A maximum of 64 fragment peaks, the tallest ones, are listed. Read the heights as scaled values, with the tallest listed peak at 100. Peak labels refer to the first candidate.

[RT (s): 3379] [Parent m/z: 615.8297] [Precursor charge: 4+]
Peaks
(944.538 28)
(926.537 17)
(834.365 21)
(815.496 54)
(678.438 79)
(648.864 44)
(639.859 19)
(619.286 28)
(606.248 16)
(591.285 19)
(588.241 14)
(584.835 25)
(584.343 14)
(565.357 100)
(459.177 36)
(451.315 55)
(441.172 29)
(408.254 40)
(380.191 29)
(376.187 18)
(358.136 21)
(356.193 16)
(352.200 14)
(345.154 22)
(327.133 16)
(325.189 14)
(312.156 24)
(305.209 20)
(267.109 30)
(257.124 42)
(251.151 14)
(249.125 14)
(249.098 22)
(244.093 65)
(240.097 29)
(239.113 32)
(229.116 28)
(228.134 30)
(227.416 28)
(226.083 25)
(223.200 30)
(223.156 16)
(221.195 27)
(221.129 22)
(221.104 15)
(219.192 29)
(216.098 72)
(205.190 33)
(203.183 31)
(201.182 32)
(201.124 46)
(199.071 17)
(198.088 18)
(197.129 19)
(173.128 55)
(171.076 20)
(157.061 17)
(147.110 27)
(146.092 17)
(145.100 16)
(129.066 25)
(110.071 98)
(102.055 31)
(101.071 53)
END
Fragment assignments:
* 451.315 = y(1)
* 565.357 = y(2)
* 678.438 = y(3)
* 815.496 = y(4)
* 408.254 = y(4)²⁺
* 944.538 = y(5)
* 244.093 = b(2)
* 358.136 = b(3)
* 459.177 = b(4)
* 606.248 = b(5)
* 834.365 = b(7)
* 926.537 = y(5)-H2O
* 584.343 = y(7)-H2O²⁺
* 584.835 = y(7)-NH3²⁺
* 648.864 = y(8)-NH3²⁺
* 226.083 = b(2)-H2O
* 441.172 = b(4)-H2O
* 588.241 = b(5)-H2O
* 216.098 = a(2)
* 173.128 = TV-CO internal
* 201.124 = TV internal
* 228.134 = VQ internal
* 229.116 = LD internal
* 239.113 = EH-CO internal
* 249.098 = EH-H2O internal
* 251.151 = HL internal
* 257.124 = QQ internal
* 267.109 = EH internal
* 380.191 = IEH internal
* 101.071 = immonium Q
* 102.055 = immonium E
* 110.071 = immonium H
* 305.209 = cleaved tag
Peptide: NENTFLDLTVQQIEHLNK(itraq8)
Assignment confidence: secure
Modified residues: an iTRAQ 8-plex tag on K18 | Formula: C101[13C]7H174N29[15N]O35 | Precursor mass error: -2.7 ppm | Explained intensity: 66% | Backbone bonds with an ion: 10 of 17 | Organism: Capra hircus | Observed mass: 2459.290 Da | Order not fixed by the main ion series: N1-E2, L6-D7, L8-I13

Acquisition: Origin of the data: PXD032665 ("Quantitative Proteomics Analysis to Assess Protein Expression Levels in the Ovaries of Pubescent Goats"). Sample organism: Capra hircus. Digest: trypsin. Run on Q Exactive HF.